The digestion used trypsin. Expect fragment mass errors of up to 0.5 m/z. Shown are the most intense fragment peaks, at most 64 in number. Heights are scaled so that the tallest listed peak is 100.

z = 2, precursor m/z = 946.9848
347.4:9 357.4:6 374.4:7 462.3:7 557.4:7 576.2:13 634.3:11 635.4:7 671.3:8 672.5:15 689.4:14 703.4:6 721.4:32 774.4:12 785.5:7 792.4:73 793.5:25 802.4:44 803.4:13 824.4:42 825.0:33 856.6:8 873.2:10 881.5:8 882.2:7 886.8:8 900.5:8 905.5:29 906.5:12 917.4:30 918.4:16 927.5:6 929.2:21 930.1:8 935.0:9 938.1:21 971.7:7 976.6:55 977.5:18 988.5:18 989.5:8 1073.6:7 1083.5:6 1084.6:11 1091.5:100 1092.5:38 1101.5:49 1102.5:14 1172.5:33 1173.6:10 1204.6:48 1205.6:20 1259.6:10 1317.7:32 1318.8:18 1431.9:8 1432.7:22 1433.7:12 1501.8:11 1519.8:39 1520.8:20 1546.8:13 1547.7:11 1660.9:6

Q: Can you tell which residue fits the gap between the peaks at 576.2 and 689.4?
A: Gap of 113.2 observed, consistent with residue mass 113.1 for leucine or isoleucine (L/I).

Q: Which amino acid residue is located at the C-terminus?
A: It is lysine (K).

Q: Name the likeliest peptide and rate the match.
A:
1. MNKSDLIDAIASTADLSK [very high]

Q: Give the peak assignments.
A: 347.4 -> y3, 462.3 -> y4, 634.3 -> y6, 721.4 -> y7, 792.4 -> y8, 905.5 -> y9, 976.6 -> y10, 1091.5 -> y11, 1204.6 -> y12, 1317.7 -> y13, 1432.7 -> y14, 1519.8 -> y15, 824.4 -> y16 2+, 881.5 -> y17 2+, 374.4 -> b3, 576.2 -> b5, 689.4 -> b6, 802.4 -> b7, 917.4 -> b8, 988.5 -> b9, 1101.5 -> b10, 1172.5 -> b11, 1259.6 -> b12, 1431.9 -> b14, 1546.8 -> b15, 703.4 -> y7-H2O, 1501.8 -> y15-H2O, 357.4 -> b3-NH3, 671.3 -> b6-H2O, 785.5 -> b7-NH3, 900.5 -> b8-NH3, 1083.5 -> b10-H2O, 774.4 -> y8-H2O or a7, 938.1 -> p-H2O 2+, 793.5 -> y8 M+1, 803.4 -> b7 M+1, 906.5 -> y9 M+1, 918.4 -> b8 M+1, 977.5 -> y10 M+1, 989.5 -> b9 M+1, 1092.5 -> y11 M+1, 1102.5 -> b10 M+1, 1173.6 -> b11 M+1, 1205.6 -> y12 M+1, 1318.8 -> y13 M+1, 1433.7 -> y14 M+1, 1520.8 -> y15 M+1, 1547.7 -> b15 M+1

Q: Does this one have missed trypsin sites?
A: 1 missed, following K3.